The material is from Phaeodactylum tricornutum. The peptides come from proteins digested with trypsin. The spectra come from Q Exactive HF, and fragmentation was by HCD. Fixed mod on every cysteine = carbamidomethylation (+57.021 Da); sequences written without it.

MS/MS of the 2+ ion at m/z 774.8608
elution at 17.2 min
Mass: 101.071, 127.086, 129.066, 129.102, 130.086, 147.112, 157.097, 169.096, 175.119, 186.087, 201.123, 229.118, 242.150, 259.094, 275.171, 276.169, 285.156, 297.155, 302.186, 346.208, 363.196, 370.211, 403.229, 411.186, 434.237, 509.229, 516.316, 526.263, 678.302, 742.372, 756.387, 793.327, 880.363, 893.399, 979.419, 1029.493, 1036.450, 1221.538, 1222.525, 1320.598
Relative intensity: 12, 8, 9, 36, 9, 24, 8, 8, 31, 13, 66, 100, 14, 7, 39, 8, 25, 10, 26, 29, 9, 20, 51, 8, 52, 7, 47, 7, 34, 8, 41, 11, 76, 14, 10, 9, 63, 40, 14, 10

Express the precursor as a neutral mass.
From (m/z − 1.00728) × 2 we get 1547.707 Da.

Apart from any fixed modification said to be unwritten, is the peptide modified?
None to report.

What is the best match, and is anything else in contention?
VEVGQGVSDEDASTR
Certainty: 99%

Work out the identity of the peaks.
175.119 -> y(1)+ +R, 276.169 -> y(2)+ +T, 363.196 -> y(3)+ +S, 434.237 -> y(4)+ +A, 678.302 -> y(6)+ +ED, 793.327 -> y(7)+ +D, 880.363 -> y(8)+ +S, 979.419 -> y(9)+ +V, 1036.450 -> y(10)+ +G, 1221.538 -> y(12)+ +GQ, 1320.598 -> y(13)+ +V, 229.118 -> b(2)+ +VE, 756.387 -> b(8)+, 201.123 -> a(2)+, 129.102 -> internal VG-CO, 157.097 -> internal VG, 186.087 -> internal GQ, 285.156 -> internal VGQ, 101.071 -> Imm-Q

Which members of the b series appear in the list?
b2 and b8.